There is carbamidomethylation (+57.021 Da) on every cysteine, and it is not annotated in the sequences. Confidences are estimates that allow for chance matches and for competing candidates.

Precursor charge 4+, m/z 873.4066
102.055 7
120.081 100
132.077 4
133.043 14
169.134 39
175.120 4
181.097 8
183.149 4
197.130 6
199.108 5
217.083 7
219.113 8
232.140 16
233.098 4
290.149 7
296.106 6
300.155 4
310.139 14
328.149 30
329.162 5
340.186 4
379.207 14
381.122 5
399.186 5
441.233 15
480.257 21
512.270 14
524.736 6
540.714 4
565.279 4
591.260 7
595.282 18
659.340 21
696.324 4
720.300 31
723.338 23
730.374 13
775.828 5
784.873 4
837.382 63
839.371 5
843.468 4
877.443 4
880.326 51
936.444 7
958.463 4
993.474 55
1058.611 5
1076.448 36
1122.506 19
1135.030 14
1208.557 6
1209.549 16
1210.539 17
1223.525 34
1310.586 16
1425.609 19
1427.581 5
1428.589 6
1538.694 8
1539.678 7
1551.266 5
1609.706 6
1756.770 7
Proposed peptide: CYGPLECPVFPTELAFALDTSEGVNQDTFGR - 99%
Mass error: +3.3 ppm | Matched intensity: 78% | From protein: Collagen alpha-3(VI) chain (COL6A3, P12111) | Precursor neutral mass: 3489.597 Da
Fragment matches:
- y1, 175.12
- y2, 232.14
- y3, 379.21
- y4, 480.26
- y5, 595.28
- y6, 723.34
- y7, 837.38
- y8, 936.44
- y9, 993.47
- y10, 1122.51
- y11, 1209.55
- y12, 1310.59
- y13, 1425.61
- y14, 1538.69
- b3, 381.12
- b5, 591.26
- b6, 720.30
- b7, 880.33
- b9, 1076.45
- b10, 1223.53
- a1, 133.04
- a2, 296.11
- internal PT-H2O, 181.10
- internal PT, 199.11
- internal DT, 217.08
- internal AF, 219.11
- internal AFA, 290.15
- internal ALD, 300.16
- internal PTE-H2O, 310.14
- internal PTE, 328.15
- internal PLE, 340.19
- internal PTEL, 441.23
- internal PTELA, 512.27
- internal PTELAF, 659.34
- immonium E, 102.06
- immonium F, 120.08

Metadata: The sample was obtained from Homo sapiens. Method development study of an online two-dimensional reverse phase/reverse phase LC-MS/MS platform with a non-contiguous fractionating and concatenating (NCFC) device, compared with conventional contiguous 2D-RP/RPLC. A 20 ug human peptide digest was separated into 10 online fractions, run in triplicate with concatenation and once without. Sample details: fraction: 02. Tandem mass spectra were obtained by HCD.